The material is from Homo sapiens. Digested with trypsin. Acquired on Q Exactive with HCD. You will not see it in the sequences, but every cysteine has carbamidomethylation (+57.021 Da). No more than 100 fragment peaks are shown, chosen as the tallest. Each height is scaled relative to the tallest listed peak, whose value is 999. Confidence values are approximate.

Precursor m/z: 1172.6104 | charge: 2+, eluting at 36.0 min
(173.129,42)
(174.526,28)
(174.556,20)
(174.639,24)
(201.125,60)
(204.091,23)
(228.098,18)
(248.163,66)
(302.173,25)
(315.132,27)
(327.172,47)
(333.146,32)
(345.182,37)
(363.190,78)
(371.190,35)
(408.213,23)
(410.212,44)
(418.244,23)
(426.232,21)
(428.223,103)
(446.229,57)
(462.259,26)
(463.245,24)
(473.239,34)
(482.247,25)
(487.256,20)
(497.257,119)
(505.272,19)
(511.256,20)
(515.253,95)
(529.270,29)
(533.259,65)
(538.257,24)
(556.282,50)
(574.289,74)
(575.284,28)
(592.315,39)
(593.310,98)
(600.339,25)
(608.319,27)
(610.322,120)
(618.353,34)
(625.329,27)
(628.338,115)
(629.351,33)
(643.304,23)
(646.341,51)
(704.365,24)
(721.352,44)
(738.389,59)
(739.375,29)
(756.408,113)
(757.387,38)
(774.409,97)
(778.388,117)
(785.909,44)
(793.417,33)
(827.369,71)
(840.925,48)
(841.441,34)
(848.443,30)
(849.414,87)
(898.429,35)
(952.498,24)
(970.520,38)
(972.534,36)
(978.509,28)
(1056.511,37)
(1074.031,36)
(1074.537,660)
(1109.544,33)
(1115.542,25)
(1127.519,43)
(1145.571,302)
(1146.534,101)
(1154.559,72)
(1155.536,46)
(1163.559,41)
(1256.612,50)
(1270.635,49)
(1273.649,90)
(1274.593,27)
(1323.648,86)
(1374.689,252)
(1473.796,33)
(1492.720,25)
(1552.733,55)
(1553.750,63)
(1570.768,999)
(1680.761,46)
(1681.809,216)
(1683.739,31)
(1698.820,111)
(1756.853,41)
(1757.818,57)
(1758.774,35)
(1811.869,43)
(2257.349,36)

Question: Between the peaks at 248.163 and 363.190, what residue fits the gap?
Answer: Measured gap 115.027 versus residue mass 115.027: a match to aspartate (D).

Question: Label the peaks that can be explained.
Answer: {"248.16": "y(2) +TK", "363.19": "y(3) +D", "462.26": "y(4) +V", "593.31": "y(5) +M", "721.35": "y(6) +Q", "778.39": "y(7) +G", "849.41": "y(8) +A", "1074.54": "y(10) +PQ", "1145.57": "y(11) +A", "1273.65": "y(12) +Q", "1374.69": "y(13) +T", "1570.77": "y(15) +PV", "785.91": "y(15)(2+)", "1698.82": "y(16) +Q", "978.51": "y(19)(2+) +GSI", "201.13": "b(2) +TV", "302.17": "b(3) +T", "446.23": "b(5) +SG", "533.26": "b(6) +S", "646.34": "b(7) +I", "774.41": "b(8) +Q", "970.52": "b(10) +PV", "345.18": "y(3)-H2O", "575.28": "y(5)-H2O", "1056.51": "y(10)-H2O", "1256.61": "y(12)-NH3", "1553.75": "y(15)-NH3", "1681.81": "y(16)-NH3", "840.93": "y(16)-H2O(2+)", "371.19": "b(4)-H2O", "428.22": "b(5)-H2O", "515.25": "b(6)-H2O", "628.34": "b(7)-H2O", "756.41": "b(8)-H2O", "757.39": "b(8)-NH3", "952.50": "b(10)-H2O", "173.13": "a(2)", "618.35": "a(7)"}

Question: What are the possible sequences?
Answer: TVTSGSIQPVTQAPQAGQMVDTK
Probability: 99%

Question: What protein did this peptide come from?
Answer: Rab11 family-interacting protein 5 (RAB11FIP5, Q9BXF6), residues 561 to 583.

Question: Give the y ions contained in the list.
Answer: y2, y3, y4, y5, y6, y7, y8, y10, y11, y12, y13, y15, y16 and y19.

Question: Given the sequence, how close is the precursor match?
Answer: From the calculated m/z, 1172.5943, an error of +13.7 ppm follows.

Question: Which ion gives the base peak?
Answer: Peak m/z 1570.768 -> y(15): the last 15 residues (PVTQAPQAGQMVDTK), charge 1+.